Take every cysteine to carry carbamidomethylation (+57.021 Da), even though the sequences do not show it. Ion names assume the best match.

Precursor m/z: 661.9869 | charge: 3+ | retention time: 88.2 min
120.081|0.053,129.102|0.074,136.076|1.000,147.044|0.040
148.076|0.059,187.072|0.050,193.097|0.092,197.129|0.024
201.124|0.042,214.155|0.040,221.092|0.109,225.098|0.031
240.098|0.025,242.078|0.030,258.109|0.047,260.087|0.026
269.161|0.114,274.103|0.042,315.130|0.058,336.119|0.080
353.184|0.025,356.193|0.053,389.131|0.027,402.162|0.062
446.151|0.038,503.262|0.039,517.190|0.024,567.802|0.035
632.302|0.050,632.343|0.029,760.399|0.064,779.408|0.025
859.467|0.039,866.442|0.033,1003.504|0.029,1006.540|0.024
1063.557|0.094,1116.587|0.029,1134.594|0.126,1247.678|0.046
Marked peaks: 269.161 (y2); 356.193 (y3); 503.262 (y4); 632.302 (y5); 760.399 (y6); 859.467 (y7); 1006.540 (y8); 1063.557 (y9); 1134.594 (y10); 567.802 (y10^2+); 1247.678 (y11); 221.092 (b2); 336.119 (b3); 1116.587 (y10-H2O); 193.097 (a2); 187.072 (int GE); 225.098 (int SH); 240.098 (int EQ-H2O); 242.078 (int GDS-H2O); 258.109 (int EQ); 260.087 (int GDS); 274.103 (int SGE); 315.130 (int GEQ); 389.131 (int DSGE); 402.162 (int SGEQ); 120.081 (F immonium); 136.076 (Y immonium)
Interpretation: YGDSGEQIAGFVKEFSHI (very high)
Elemental formula: C90H130N22O29 | Theoretical neutral mass: 1982.9374 Da | Mass error: +0.7 ppm | Protein match: Lysosomal protective protein (CTSA, P10619) | Location: 430-447 | Species: Homo sapiens | Observed mass: 1982.939 Da | Order not fixed by the main ion series: Y1-G2, S4-Q7, H17-I18

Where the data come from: Biological source: Homo sapiens. Method used for fragmentation: HCD.